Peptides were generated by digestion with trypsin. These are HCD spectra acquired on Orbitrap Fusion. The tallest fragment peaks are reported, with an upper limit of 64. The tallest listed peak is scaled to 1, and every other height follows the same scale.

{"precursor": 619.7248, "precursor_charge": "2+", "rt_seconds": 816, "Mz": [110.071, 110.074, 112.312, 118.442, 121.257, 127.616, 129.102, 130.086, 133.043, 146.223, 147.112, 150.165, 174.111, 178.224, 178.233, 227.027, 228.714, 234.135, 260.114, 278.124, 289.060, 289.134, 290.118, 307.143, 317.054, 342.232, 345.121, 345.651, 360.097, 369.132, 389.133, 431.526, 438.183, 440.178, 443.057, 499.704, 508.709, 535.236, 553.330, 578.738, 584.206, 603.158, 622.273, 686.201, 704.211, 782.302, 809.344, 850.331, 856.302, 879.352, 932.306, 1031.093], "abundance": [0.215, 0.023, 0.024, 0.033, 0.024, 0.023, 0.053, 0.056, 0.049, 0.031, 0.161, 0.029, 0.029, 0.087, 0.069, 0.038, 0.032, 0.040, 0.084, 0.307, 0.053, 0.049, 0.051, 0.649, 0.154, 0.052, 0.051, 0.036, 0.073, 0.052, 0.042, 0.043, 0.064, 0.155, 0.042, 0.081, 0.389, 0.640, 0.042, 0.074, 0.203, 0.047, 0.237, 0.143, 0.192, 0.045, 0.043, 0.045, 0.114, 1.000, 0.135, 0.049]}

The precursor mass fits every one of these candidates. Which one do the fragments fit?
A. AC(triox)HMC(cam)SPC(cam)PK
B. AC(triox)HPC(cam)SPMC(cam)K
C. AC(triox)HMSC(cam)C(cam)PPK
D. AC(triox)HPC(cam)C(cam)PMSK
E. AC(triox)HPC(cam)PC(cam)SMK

Chosen: B (AC(triox)HPC(cam)SPMC(cam)K).

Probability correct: 0.90
Interpreted peaks:
110.071,immonium H
129.102,y1-H2O
130.086,y1-NH3
133.043,immonium C(cam)
147.112,y1
289.060,int C(triox)H
289.134,y2-H2O
290.118,y2-NH3
307.143,y2
345.121,int PC(cam)S
360.097,b3
389.133,int PMC(cam)
438.183,y3
440.178,y7 2+
499.704,y8-H2O 2+
508.709,y8 2+
535.236,y4
584.206,y9 2+
622.273,y5
686.201,b6-H2O
704.211,b6
782.302,y6
879.352,y7
932.306,b8